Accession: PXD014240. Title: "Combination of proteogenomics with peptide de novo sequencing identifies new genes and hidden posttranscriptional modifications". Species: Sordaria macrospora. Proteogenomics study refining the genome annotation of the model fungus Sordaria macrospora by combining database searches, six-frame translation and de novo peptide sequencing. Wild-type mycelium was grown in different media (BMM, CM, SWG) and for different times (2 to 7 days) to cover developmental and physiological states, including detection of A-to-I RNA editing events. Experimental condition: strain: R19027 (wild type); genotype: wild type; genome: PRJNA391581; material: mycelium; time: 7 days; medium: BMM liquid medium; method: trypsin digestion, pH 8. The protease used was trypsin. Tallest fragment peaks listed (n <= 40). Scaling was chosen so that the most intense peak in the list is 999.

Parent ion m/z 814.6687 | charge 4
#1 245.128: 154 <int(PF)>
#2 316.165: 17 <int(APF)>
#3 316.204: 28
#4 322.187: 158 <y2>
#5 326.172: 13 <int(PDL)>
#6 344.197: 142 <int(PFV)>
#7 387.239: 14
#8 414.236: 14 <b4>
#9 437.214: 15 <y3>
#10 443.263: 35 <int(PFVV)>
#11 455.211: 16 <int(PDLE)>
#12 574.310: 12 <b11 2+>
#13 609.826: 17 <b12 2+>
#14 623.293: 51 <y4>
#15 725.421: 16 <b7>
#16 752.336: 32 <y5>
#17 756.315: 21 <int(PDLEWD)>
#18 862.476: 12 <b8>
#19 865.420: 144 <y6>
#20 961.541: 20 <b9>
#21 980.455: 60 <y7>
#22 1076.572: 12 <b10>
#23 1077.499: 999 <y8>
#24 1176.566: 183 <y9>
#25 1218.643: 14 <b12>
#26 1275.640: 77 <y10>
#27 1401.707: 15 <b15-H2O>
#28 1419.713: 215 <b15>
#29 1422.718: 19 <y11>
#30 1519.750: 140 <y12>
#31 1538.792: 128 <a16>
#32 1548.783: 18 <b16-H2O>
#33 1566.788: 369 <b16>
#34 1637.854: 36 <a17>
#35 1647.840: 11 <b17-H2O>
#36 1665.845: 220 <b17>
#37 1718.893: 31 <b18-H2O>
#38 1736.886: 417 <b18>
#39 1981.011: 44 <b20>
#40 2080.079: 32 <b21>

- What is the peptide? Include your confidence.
  KGLDTPIHVDAASGGFVAPFVVPDLEWDFR
Reliability: confident

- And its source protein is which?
  Glutamate decarboxylase (SMACR_12755, A0A8S8ZNC3), residues 259 to 288.

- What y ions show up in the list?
  y2, y3, y4, y5, y6, y7, y8, y9, y10, y11 and y12.

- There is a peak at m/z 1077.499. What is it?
  For m/z 1077.499, the assignment is y8: the last 8 residues (PDLEWDFR), charge 1+.